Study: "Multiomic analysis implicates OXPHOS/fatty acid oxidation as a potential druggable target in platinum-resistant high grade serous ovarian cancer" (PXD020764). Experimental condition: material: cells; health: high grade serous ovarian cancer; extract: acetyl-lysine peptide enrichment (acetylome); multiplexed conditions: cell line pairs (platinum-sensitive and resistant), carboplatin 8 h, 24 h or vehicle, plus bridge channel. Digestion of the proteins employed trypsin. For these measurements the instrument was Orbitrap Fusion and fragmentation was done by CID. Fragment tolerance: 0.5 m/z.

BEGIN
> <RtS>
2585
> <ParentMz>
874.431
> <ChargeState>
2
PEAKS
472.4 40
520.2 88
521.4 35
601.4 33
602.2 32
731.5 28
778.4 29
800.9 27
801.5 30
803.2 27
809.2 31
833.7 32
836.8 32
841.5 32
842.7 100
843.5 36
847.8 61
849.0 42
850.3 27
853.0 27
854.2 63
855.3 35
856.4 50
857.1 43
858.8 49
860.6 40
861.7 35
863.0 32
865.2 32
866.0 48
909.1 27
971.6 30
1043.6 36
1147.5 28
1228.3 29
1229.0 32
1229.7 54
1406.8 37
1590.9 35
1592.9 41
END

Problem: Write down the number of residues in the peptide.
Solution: Residues: 13.

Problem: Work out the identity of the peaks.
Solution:
472.4	b2
520.2	y4
521.4	y4 isotope
601.4	b3
778.4	b12-H2O++
801.5	b5
865.2	parent-H2O++
971.6	b6
1147.5	y10

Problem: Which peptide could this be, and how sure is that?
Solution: [TMT6plex]-LEEAEK[Acetyl]AADESER (secure, 99%)

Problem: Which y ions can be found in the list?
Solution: y4 and y10.